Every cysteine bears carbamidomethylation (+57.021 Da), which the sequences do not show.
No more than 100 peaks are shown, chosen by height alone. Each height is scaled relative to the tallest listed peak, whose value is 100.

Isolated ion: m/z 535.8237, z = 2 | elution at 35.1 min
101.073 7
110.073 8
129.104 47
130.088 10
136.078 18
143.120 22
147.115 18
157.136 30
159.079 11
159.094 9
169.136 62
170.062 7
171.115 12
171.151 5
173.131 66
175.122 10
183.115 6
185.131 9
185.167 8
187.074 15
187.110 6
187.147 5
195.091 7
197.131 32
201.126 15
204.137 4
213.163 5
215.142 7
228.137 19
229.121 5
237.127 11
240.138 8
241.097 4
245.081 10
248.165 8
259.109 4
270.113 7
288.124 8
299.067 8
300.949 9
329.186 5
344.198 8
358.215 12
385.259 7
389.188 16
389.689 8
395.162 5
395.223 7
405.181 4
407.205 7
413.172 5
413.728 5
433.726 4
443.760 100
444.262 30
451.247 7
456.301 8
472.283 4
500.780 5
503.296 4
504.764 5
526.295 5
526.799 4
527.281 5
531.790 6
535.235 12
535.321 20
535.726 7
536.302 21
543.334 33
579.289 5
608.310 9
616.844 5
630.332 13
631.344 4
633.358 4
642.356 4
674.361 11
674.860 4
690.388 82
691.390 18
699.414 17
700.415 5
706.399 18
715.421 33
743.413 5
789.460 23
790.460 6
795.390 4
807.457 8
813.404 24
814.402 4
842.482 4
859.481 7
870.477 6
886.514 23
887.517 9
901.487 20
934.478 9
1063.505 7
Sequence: AIPVGGSQITK
How sure: 0.99
Mods: none; Elemental formula: C47H83N13O15; Theoretical neutral mass: 1069.6132 Da; Error: +18.4 ppm; Matched intensity: 33%; Precursor neutral mass: 1069.633 Da; Termini: one end was not made by the enzyme; Stretches of unproven order: A1-I2, G6-I9
Fragment annotation: imm(Q) at 101.073; y1-H2O at 129.104; y1-NH3 at 130.088; y1 at 147.115; a2 at 157.136; b2 at 185.131; y2 at 248.165; SQI internal at 329.186; y9 2+ at 443.760; y9 2+ M+1 at 444.262; y4-NH3 at 472.283; y6 at 633.358; y7 at 690.388; y7 M+1 at 691.390; y8 at 789.460; y8 M+1 at 790.460; y9 at 886.514; y9 M+1 at 887.517

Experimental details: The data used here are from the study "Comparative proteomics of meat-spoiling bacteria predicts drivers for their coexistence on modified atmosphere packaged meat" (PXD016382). Digested with trypsin. Which instrument and fragmentation? Q Exactive HF-X and HCD.